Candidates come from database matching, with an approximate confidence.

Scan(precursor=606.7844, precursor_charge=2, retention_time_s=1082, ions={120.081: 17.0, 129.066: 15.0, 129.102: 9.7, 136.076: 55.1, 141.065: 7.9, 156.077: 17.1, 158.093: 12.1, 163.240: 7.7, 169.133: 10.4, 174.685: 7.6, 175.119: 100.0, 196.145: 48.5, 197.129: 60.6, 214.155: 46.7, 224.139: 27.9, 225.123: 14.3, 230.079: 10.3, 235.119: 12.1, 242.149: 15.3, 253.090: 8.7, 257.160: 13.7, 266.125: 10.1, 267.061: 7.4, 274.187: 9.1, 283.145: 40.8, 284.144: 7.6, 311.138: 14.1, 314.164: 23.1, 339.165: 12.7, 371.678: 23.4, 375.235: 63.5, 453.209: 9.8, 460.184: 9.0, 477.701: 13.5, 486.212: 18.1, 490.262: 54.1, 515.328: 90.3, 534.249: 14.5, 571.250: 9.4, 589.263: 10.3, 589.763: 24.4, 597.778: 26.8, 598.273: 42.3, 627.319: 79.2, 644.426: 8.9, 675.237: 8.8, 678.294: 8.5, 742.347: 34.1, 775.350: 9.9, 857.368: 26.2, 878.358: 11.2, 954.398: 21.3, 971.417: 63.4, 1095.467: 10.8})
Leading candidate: QLNDDHDTVR (near certain)
PTMs: none; Error: +1.0 ppm; Explained intensity: 57%; Bonds covered: 8 of 9; Taxon: Salpingoeca rosetta; Measured neutral mass: 1211.554 Da; Residues whose order the peaks leave open: Q1-L2
Explained peaks: 175.119 y1 | 274.187 y2 | 375.235 y3 | 490.262 y4 | 627.319 y5 | 314.164 y5++ | 742.347 y6 | 371.678 y6++ | 857.368 y7 | 971.417 y8 | 486.212 y8++ | 242.149 b2 | 158.093 y1-NH3 | 257.160 y2-NH3 | 954.398 y8-NH3 | 477.701 y8-NH3++ | 224.139 b2-H2O | 225.123 b2-NH3 | 339.165 b3-NH3 | 453.209 b4-H2O | 214.155 a2 | 597.778 precursor-H2O++ | 598.273 precursor-NH3++ | 230.079 ND internal

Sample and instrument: Peptides were produced with trypsin as the protease.